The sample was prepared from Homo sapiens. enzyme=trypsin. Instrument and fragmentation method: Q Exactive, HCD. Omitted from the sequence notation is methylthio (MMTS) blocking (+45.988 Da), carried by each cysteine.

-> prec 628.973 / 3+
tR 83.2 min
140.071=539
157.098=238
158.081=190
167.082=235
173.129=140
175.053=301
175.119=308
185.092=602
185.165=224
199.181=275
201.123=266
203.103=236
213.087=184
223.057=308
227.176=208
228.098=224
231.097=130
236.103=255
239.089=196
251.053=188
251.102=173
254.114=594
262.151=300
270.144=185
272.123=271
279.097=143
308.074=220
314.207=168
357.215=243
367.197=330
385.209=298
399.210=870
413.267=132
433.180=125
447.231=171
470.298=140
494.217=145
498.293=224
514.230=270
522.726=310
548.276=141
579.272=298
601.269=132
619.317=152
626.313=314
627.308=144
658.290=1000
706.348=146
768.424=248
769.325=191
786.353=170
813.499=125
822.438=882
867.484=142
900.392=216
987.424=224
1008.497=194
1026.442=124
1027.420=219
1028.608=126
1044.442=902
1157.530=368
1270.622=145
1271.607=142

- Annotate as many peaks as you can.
  175.119 is y1; 203.103 is a2; 213.087 is b2-18; 231.097 is b2; 254.114 is internal PSS-18; 262.151 is y2; 272.123 is internal PSS; 314.207 is internal SIL; 385.209 is internal PSSI; 399.210 is y3; 494.217 is y9^2; 498.293 is internal PSSIL; 522.726 is y10^2; 579.272 is y11^2; 601.269 is y5; 658.290 is y6; 769.325 is y7-17; 786.353 is y7; 900.392 is y8; 987.424 is y9; 1026.442 is y10-18; 1027.420 is y10-17; 1044.442 is y10; 1157.530 is y11; 1270.622 is y12

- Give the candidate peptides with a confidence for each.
  ETPSSILLGSNQGSDHSR - 0.99

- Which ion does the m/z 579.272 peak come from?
  The m/z 579.272 peak is y11^2, meaning the last 11 residues (LGSNQGSDHSR), charge 2+.